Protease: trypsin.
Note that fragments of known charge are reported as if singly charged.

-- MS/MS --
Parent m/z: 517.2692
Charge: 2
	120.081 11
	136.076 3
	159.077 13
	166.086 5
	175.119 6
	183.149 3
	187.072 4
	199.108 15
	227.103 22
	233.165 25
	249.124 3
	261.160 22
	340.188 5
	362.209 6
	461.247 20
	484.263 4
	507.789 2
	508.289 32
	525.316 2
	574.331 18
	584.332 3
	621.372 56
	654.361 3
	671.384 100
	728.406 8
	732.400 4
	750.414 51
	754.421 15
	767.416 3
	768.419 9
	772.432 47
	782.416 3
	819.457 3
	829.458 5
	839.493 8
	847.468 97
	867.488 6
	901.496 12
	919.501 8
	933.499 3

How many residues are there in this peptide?
Peptide length = 9 residues.

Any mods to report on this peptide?
No.

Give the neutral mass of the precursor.
A neutral mass of 1032.524 Da follows from (m/z − 1.00728) × 2.

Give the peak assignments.
175.12 is y1 +R, 508.29 is y4 +GYI, 621.37 is y5 +L, 750.41 is y6 +E, 847.47 is y7 +P, 187.07 is b2 +DA, 732.40 is y6-H2O, 829.46 is y7-H2O, 159.08 is a2, 199.11 is internal PE-CO, 227.10 is internal PE, 340.19 is internal PEL, 136.08 is Imm-Y

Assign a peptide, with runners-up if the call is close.
* DAPELGYIR (0.99)

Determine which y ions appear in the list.
y1, y4, y5, y6 and y7.